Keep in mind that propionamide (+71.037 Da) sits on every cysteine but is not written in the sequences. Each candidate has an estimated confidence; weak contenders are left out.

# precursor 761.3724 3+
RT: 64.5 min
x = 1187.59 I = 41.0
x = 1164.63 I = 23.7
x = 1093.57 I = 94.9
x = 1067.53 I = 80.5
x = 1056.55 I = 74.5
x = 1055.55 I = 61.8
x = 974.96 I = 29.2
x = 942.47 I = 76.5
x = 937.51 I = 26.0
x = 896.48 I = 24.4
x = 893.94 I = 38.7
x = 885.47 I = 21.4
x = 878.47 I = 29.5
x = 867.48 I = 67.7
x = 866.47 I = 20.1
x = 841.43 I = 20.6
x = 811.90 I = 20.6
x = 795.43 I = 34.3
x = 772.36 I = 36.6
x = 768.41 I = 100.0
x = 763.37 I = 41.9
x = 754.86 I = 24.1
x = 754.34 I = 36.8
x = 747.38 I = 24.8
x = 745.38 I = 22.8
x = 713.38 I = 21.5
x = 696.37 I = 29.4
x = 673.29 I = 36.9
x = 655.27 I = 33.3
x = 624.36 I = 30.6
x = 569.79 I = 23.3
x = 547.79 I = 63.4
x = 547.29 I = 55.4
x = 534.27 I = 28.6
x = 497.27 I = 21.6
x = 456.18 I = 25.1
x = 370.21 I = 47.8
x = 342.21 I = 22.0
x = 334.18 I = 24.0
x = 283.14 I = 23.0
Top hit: SVFYYEIQNAPEQACHLAK
How sure: 90%
PTMs: only the fixed ones
Theoretical neutral mass: 2281.0838 Da
Precursor mass error: +5.1 ppm
Bonds covered: 7 of 18
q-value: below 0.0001
Taxon: Homo sapiens
Peptide ends: one end was not made by the enzyme
Order taken from the database: S1-F3, I7-N9, P11-E12, A14-K19
Fragment matches: {"1067.53": "y9", "974.96": "y16^2+", "534.27": "y9^2+", "747.38": "y13^2+", "334.18": "b3", "569.79": "y10^2+", "713.38": "y6", "811.90": "y14^2+", "841.43": "y7"}

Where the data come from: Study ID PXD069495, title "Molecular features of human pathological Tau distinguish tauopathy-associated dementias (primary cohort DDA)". The analysed material came from Homo sapiens. Sample details: material: cerebral cortex; clinical group: chronic traumatic encephalopathy; extract: sarkosyl-insoluble fraction. The enzyme used for digestion was trypsin. Data acquired on timsTOF Pro.